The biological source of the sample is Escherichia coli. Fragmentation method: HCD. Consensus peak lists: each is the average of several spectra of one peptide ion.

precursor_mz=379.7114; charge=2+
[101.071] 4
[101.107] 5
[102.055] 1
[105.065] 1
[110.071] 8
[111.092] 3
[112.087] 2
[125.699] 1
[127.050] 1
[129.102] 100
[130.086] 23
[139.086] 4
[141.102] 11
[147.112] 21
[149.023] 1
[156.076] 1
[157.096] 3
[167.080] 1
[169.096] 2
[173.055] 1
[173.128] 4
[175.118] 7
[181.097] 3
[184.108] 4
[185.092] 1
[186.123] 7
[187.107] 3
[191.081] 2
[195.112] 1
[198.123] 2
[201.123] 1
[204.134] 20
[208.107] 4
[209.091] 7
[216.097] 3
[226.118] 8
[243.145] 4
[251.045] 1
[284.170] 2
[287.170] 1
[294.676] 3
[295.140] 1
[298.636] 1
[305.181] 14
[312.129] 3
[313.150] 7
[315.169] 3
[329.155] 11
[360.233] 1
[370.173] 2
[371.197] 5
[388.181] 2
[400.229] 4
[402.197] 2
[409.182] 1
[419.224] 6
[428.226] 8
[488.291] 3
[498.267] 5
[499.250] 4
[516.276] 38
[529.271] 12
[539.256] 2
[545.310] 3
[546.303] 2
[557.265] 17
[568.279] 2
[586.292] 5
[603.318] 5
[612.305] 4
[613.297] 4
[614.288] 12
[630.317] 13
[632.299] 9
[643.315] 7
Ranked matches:
- KNPNTGK (prob. 99%)
PTMs: none
Elemental formula: C31H55N11O11
Monoisotopic mass: 757.4083 Da
Share of listed intensity explained: 59%
Protein match: Isocitrate dehydrogenase [NADP] (icd, P08200)
Position in protein: 267-273
Taxon: Escherichia coli
Residues the ladder does not order: none
Peak assignments: 147.112 is y1; 204.134 is y2; 305.181 is y3; 419.224 is y4; 516.276 is y5; 630.317 is y6; 243.145 is b2; 612.305 is b6; 129.102 is y1-H2O; 130.086 is y1-NH3; 186.123 is y2-H2O; 187.107 is y2-NH3; 287.170 is y3-H2O; 402.197 is y4-NH3; 498.267 is y5-H2O; 499.250 is y5-NH3; 613.297 is y6-NH3; 226.118 is b2-NH3; 101.107 is a1; 371.197 is p-NH3²⁺; 295.140 is internal-PNT-H2O; 313.150 is internal-PNT; 370.173 is internal-PNTG